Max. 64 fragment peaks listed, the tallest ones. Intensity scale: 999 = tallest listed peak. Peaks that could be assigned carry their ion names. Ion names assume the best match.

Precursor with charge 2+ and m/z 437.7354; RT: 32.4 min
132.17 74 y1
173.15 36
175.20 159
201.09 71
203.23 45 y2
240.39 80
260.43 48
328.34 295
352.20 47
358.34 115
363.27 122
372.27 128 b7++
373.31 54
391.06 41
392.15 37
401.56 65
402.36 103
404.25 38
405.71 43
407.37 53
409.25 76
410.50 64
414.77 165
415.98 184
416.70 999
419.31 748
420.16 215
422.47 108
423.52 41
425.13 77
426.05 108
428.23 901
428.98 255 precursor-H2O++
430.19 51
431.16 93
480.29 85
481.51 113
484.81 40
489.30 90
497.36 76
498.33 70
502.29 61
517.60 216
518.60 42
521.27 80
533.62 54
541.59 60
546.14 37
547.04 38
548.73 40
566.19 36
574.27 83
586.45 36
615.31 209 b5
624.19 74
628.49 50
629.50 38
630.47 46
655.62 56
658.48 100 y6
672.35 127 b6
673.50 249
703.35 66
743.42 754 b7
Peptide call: SERELGAL (98%)
Modifications: none; Molecular formula: C36H63N11O14; Monoisotopic mass: 873.4556 Da; Mass error: +0.7 ppm; Matched intensity: 19%; Bonds covered: 4 of 7; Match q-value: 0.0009; Stretches of unproven order: S1-E2, R3-L5

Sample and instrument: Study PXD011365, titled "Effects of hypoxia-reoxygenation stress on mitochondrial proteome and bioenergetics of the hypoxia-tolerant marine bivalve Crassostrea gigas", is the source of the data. The biological source of the sample is Magallana gigas. Sample details: material: gill mitochondria. Proteins were subjected to digestion with trypsin. Fragmentation mode: CID. Fragment m/z values are accurate only to about 0.5.